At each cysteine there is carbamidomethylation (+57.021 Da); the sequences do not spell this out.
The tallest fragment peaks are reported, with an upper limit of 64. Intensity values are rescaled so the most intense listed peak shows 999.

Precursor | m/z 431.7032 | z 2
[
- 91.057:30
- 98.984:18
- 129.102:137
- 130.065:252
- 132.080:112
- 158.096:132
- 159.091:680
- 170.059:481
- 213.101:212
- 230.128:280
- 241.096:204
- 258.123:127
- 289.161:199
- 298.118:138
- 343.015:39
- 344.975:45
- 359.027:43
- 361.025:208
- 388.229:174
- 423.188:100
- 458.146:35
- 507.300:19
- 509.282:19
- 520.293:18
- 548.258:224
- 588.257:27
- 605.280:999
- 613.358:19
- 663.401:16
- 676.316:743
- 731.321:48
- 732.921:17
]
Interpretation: WAGCVGGR
Confidence: 99%
Modifications: only the fixed ones
Elemental formula: C36H55N13O10S
Calculated monoisotopic mass: 861.3916 Da
Precursor mass error: +0.3 ppm
Assignments:
y3 +GGR	289.161
y4 +V	388.229
y5 +C	548.258
y6 +G	605.280
y7 +A	676.316
b2 +WA	258.123
y6-NH3	588.257
a2	230.128
parent-NH3++	423.188
Imm-W	159.091

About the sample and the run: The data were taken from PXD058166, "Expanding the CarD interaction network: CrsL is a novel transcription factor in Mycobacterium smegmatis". organism=Mycolicibacterium smegmatis. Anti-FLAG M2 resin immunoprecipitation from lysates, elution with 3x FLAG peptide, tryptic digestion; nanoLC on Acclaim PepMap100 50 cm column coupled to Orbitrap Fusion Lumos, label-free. Protease for the digest: trypsin. Instrument and fragmentation method: Orbitrap Fusion Lumos, HCD.